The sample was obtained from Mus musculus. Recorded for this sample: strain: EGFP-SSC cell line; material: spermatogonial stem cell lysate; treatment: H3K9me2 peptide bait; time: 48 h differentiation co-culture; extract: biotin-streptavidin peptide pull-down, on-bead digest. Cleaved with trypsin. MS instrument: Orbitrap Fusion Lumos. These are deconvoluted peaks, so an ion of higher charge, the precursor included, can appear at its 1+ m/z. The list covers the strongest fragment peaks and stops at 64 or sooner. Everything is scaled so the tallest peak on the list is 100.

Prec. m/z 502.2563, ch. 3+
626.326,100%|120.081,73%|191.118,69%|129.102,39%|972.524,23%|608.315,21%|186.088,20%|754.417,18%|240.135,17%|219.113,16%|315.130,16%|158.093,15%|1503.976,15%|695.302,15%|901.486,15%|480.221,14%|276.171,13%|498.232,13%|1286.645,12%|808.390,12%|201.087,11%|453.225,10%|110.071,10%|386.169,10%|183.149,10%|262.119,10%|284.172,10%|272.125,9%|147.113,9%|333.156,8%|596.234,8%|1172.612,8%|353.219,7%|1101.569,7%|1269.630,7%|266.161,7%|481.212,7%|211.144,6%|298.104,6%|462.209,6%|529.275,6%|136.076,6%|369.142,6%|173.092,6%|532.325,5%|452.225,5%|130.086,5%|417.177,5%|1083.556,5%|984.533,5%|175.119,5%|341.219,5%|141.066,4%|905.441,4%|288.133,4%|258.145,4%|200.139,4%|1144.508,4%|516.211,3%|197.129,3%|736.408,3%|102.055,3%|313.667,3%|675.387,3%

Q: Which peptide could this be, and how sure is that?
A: AFNAEAFKPGSTHK (99%)

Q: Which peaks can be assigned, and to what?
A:
| m/z | ion |
|---|---|
| 102.055 | imm E |
| 110.071 | imm H |
| 120.081 | imm F |
| 129.102 | y1-H2O |
| 130.086 | y1-NH3 |
| 147.113 | y1 |
| 158.093 | internal-NA-CO |
| 173.092 | internal-AE-CO |
| 186.088 | internal-NA |
| 191.118 | a2 |
| 201.087 | internal-AE |
| 219.113 | b2 |
| 262.119 | internal-FN |
| 266.161 | y2-H2O |
| 272.125 | internal-AEA |
| 276.171 | internal-FK |
| 284.172 | y2 |
| 313.667 | y6++ |
| 315.130 | internal-NAE |
| 333.156 | b3 |
| 386.169 | internal-NAEA |
| 480.221 | internal-PGSTH |
| 516.211 | b5-NH3 |
| 529.275 | y5 |
| 608.315 | y6-H2O |
| 626.326 | y6 |
| 736.408 | y7-H2O |
| 754.417 | y7 |
| 901.486 | y8 |
| 972.524 | y9 |
| 1083.556 | y10-H2O |
| 1101.569 | y10 |
| 1172.612 | y11 |
| 1269.630 | y12-NH3 |
| 1286.645 | y12 |

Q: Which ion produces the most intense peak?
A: m/z 626.326 corresponds to y6, i.e. the last 6 residues (PGSTHK), charge 1+.

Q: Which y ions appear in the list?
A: y1, y2, y5, y6, y7, y8, y9, y10, y11 and y12.

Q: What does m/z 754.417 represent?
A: For m/z 754.417, the assignment is y7: the last 7 residues (KPGSTHK), charge 1+.

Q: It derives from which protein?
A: Protein RRP5 homolog (Pdcd11, Q6NS46), residues 405 to 418.